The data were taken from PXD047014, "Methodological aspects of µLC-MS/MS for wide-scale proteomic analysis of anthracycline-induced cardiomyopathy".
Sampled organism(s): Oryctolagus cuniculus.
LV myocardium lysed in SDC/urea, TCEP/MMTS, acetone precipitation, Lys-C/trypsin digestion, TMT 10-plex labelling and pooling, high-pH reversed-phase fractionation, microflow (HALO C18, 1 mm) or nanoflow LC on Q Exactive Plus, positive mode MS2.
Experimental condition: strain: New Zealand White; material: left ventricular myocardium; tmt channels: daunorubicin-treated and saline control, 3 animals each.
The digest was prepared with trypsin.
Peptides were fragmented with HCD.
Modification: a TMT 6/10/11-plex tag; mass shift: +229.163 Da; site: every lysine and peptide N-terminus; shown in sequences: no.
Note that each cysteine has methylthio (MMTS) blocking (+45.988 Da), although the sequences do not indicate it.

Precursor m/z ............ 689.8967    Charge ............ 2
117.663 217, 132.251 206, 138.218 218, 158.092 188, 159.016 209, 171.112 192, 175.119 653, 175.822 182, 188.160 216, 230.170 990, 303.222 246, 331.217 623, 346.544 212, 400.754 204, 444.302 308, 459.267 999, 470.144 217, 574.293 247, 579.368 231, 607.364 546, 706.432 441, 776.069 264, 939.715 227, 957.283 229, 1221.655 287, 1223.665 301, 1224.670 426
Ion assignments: 175.119: y1 +R; 459.267: y4 +NGL; 574.293: y5 +D; 331.217: b1 +T; 444.302: b2 +I; 607.364: b3 +Y; 706.432: b4 +V; 158.092: y1-NH3; 303.222: a1; 579.368: a3; 171.112: internal GL; 230.170: cleaved tag
Candidate: TIYVVDNGLR (prob. 0.99)
Theoretical neutral mass: 1377.7819 Da
Precursor mass error: -2.2 ppm
Cleavages seen: 7 of 9
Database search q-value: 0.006
Protein's organism: Oryctolagus cuniculus